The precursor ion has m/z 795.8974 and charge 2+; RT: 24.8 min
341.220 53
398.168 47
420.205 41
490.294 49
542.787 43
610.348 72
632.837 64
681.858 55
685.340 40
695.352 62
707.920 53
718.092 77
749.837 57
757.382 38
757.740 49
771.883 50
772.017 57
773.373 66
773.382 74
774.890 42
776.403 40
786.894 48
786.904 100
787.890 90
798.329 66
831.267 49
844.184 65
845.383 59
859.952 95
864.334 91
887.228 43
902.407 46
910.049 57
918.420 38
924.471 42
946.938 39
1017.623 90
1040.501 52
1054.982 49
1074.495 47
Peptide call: (ac)-SREMGELTQTRLQ
Reliability: 0.40
Competing matches: anything else (confidence 0.60)
Neutral mass: 1589.780 Da
Annotated peaks:
m/z 845.383: b7
m/z 1074.495: b9
m/z 398.168: b3-NH3
m/z 786.894: precursor-H2O(2+)

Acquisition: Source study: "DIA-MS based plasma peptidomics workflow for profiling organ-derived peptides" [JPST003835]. Source organism: Mus musculus. Recorded for this sample: material: liver; extract: endogenous peptide extract. No protease was added before measurement. Run on timsTOF HT.